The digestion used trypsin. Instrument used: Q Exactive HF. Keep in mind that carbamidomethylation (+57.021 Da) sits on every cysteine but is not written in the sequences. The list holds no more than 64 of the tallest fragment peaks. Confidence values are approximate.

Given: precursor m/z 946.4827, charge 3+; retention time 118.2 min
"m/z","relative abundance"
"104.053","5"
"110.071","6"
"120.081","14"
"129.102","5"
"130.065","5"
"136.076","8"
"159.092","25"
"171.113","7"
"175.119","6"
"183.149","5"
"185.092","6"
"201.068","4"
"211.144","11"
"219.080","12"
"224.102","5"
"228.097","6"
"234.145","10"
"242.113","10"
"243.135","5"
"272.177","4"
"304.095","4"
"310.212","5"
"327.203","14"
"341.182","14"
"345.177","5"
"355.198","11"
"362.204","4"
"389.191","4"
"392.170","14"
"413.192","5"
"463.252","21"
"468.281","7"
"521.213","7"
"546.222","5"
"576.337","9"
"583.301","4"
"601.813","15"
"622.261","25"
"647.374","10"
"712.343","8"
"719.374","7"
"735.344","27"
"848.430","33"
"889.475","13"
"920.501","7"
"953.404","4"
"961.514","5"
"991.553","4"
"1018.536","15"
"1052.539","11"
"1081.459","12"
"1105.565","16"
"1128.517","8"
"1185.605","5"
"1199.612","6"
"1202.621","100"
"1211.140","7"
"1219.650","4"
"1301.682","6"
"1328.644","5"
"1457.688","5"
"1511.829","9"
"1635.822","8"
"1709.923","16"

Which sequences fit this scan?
{"LGN(+0.98)MEAVQFHPTPLVPSGILLTEGCR": "very likely, 95%"}

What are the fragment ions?
mz,ion
104.053,immonium M
110.071,immonium H
120.081,immonium F
171.113,b2
175.119,y1
183.149,int(PL-28)
185.092,int(PS)
211.144,int(PL)
224.102,int(PSG-18)
242.113,int(PSG)
304.095,int(GN(+0.98)M)
310.212,int(PLV)
341.182,int(VPSG)
355.198,int(PSGI)
392.170,y3
413.192,int(QFH)
468.281,int(PSGIL)
521.213,y4
546.222,b5
601.813,y11(2+)
622.261,y5
712.343,b13(2+)
735.344,y6
848.430,y7
961.514,y8
1018.536,y9
1105.565,y10
1128.517,b10
1185.605,y11-17
1202.621,y11
1211.140,y22(2+)
1301.682,y12
1511.829,y14
1635.822,b15
1709.923,y16

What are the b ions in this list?
b2, b5, b10, b13 and b15.

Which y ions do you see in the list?
y1, y3, y4, y5, y6, y7, y8, y9, y10, y11, y12, y14, y16 and y22.

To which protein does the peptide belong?
Fumarate reductase flavoprotein subunit (frdA, A0AAI8MPC7), residues 248 to 273.